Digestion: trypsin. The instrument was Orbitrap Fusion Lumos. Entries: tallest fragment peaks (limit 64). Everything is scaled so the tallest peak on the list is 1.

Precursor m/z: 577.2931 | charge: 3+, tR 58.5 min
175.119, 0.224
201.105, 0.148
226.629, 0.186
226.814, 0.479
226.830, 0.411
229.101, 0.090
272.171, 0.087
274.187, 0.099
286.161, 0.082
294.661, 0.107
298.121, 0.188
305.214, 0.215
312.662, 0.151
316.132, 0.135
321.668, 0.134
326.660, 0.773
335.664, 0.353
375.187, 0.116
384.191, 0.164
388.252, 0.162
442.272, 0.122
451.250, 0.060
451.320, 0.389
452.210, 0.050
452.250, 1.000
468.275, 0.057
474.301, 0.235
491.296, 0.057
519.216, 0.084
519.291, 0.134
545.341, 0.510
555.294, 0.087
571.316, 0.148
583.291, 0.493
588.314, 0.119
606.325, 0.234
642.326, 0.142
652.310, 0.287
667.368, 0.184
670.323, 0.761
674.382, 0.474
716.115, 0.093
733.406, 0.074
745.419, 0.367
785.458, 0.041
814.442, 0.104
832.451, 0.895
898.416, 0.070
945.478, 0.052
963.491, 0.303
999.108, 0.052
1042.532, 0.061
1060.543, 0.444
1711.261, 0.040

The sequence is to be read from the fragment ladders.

The 3+ precursor at m/z 577.2931 corresponds to a neutral mass of 1728.857 Da.

The y ions, taken from the C-terminus, build up from water plus a proton (19.018):
y1 175.119: +156.101 = R
y2 274.187: +99.068 = V
y4 474.301: +200.114 = a gap, perhaps L/I + S, or T + V
y5 545.341: +71.040 = A
y6 674.382: +129.041 = E
y7 745.419: +71.037 = A
y8 832.451: +87.032 = S
y9 963.491: +131.040 = M
y10 1060.543: +97.052 = P
Gap between the last y ion and the whole peptide (MH+): 669.32 = a gap that this step does not resolve

Reading from the N-terminal end, the b series starts at a proton (1.007):
b1 452.250: +451.243 = M(+15.99) with the terminal +304.21
b2 583.291: +131.041 = M
b3 670.323: +87.032 = S
b5 898.416: +228.093 = a gap, perhaps D + L/I, or E + V, or M + P, or N + N

These singly charged ions give only part of the sequence: [TMTpro]-M[Oxidation]MSPMSAEA(200.114 Da)VR.

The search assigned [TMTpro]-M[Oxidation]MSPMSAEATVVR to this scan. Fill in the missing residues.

200.114: TV, 200.116 by calculation
Total: 1728.853 Da calculated, 1728.857 Da from the precursor.

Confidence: 0.98
Interpreted peaks: 175.119 [y1], 274.187 [y2], 474.301 [y4], 545.341 [y5], 674.382 [y6], 745.419 [y7], 832.451 [y8], 963.491 [y9], 1060.543 [y10], 452.250 [b1], 583.291 [b2], 670.323 [b3], 898.416 [b5], 814.442 [y8-H2O], 945.478 [y9-H2O], 1042.532 [y10-H2O], 519.291 [b2-CH4SO], 606.325 [b3-CH4SO], 652.310 [b3-H2O], 555.294 [a2], 642.326 [a3], 201.105 [int. PM-CO], 229.101 [int. PM], 298.121 [int. MSP-H2O], 316.132 [int. MSP], 305.214 [intact tag]